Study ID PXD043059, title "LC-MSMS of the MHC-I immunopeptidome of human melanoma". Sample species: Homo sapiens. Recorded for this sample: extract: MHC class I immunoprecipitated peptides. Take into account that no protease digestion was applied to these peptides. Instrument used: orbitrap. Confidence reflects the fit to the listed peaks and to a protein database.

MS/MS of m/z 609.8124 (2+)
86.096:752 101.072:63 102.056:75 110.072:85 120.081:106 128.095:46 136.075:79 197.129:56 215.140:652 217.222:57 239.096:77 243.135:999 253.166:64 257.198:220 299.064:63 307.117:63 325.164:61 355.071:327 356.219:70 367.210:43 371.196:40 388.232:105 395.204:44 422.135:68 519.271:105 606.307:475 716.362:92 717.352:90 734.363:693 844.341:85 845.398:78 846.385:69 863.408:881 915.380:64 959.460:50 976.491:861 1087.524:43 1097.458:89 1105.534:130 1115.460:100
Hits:
1. LEIEQSMNRV, 99%
Formula: C50H87N15O18S
Precursor error: +2.3 ppm
Bonds covered: 7 of 9
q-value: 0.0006
Source protein: Protein fem-1 homolog B (FEM1B, Q9UK73)
Organism: Homo sapiens
Measured neutral mass: 1217.610 Da
Explained peaks:
ion	m/z
y3	388.232
y4	519.271
y5	606.307
y6	734.363
y7	863.408
y8	976.491
y9	1105.534
b2	243.135
b3	356.219
y7-18	845.398
y7-17	846.385
y8-17	959.460
y9-18	1087.524
a2	215.140
int(IEQ)	371.196
imm L/I	86.096
imm Q	101.072
imm E	102.056